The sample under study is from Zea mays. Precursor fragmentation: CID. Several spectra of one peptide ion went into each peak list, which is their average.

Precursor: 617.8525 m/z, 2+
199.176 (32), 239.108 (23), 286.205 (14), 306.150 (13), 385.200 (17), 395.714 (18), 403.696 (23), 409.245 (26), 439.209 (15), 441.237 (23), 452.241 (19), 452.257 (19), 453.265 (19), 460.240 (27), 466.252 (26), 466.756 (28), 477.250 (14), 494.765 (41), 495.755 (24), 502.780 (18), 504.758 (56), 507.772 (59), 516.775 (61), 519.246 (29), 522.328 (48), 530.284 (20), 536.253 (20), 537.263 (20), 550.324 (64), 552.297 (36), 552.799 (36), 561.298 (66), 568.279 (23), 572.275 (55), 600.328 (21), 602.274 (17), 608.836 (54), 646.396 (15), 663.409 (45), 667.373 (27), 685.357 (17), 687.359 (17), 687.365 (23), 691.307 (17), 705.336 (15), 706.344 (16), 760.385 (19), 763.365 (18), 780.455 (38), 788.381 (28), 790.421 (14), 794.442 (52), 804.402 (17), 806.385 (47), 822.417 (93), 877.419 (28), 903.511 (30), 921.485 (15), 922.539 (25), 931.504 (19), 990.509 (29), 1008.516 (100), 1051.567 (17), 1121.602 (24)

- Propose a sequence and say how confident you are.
  LLSVHIMHTAL (very high, 99%)

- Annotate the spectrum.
  441.24 y4
572.28 y5
685.36 y6
822.42 y7
921.49 y8
1008.52 y9
504.76 y9^2+
1121.60 y10
561.30 y10^2+
550.32 b5
663.41 b6
794.44 b7
931.50 b8
466.25 b8^2+
516.78 b9^2+
552.30 b10^2+
804.40 y7-18
452.24 y8-18^2+
990.51 y9-18
495.76 y9-18^2+
507.77 b9-18^2+
199.18 a2
286.21 a3
522.33 a5
903.51 a8
608.84 prec-18^2+
239.11 HT internal
519.25 HIMH internal
466.76 b8^2+ M+1
552.80 b10^2+ M+1

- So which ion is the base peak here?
  m/z 1008.516, ion y9, the last 9 residues (SVHIMHTAL), charge 1+.

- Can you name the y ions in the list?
  y4, y5, y6, y7, y8, y9 and y10.

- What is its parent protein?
  Photosystem II CP47 reaction center protein (psbB, P05641), residues 19 to 29.